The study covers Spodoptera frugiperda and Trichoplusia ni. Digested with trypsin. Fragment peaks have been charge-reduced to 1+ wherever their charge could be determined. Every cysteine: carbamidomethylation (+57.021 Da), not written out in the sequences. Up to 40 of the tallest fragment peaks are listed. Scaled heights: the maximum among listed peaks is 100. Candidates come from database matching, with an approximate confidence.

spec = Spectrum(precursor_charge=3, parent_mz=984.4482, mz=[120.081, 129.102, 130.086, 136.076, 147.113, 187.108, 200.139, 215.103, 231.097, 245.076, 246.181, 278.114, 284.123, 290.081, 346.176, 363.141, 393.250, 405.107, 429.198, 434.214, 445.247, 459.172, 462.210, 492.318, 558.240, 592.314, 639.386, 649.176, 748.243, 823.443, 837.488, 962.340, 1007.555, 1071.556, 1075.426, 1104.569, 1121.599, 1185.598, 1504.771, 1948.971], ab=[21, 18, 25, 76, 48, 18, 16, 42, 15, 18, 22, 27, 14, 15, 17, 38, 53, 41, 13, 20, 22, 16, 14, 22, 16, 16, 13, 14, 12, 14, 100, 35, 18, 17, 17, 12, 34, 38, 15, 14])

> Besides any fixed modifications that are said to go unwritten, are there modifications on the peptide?
Yes: oxidation on M18.

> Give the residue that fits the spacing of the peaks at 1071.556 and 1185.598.
The distance between the peaks is 114.042, which fits the residue mass of asparagine (N), 114.043.

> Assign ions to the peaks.
mz,ion
147.113,y(1)
246.181,y(2)
393.250,y(3)
492.318,y(4)
639.386,y(5)
837.488,y(7)
1071.556,y(9)
1185.598,y(10)
215.103,b(2)
429.198,b(4)
558.240,b(5)
962.340,b(8)
1075.426,b(9)
129.102,y(1)-H2O
130.086,y(1)-NH3
1007.555,y(9)-CH4SO
1121.599,y(10)-CH4SO
187.108,a(2)
231.097,int TE
245.076,int DE
278.114,int YN
290.081,int EC
346.176,int PTF
405.107,int DEC
445.247,int PTFV
459.172,int DVDE
592.314,int PTFVF
120.081,imm. F
136.076,imm. Y

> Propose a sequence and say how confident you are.
VDVDECEDIATEYNINSM[Oxidation]PTFVFVK
Reliability: confident, 99%

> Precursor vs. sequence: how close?
The calculated m/z is 984.4490, so the error is -0.8 ppm.

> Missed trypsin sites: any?
No missed sites.

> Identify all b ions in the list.
b2, b4, b5, b8 and b9.